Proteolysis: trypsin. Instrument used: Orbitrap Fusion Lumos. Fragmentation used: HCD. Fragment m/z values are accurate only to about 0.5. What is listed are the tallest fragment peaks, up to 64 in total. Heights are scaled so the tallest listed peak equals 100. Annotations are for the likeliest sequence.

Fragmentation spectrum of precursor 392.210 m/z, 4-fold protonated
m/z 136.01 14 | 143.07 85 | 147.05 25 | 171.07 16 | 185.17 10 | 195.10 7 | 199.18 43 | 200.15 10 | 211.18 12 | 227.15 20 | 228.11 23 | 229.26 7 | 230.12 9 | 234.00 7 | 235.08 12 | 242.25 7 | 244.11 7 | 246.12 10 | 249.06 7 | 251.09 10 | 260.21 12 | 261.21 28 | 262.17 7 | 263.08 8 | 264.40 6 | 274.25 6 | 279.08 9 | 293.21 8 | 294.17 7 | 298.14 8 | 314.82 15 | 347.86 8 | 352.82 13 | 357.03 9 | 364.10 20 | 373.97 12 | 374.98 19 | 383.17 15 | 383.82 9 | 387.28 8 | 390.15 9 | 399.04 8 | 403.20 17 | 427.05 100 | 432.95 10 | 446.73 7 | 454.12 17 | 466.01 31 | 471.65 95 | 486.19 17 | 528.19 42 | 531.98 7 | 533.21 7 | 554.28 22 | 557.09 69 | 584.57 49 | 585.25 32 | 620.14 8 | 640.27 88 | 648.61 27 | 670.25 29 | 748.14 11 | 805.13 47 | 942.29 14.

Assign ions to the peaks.
399.04 → y3 +HSR
528.19 → y4 +E
585.25 → y5 +G
293.21 → y5 2+
748.14 → y6 +Y
805.13 → y7 +G
403.20 → y7 2+
942.29 → y8 +H
471.65 → y8 2+
432.95 → y11 3+ +QII
466.01 → y12 3+ +V
171.07 → b2 +GI
244.11 → y2-H2O
143.07 → a2
242.25 → a3
584.57 → b11 2+ or y10 2+
136.01 → imm Y

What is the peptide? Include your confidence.
1) GIVQIIHGYGEHSR (prob. 0.99)

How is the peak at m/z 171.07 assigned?
It is b2 at m/z 171.07: the first 2 residues (GI), charge 1+.

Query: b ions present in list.
b2.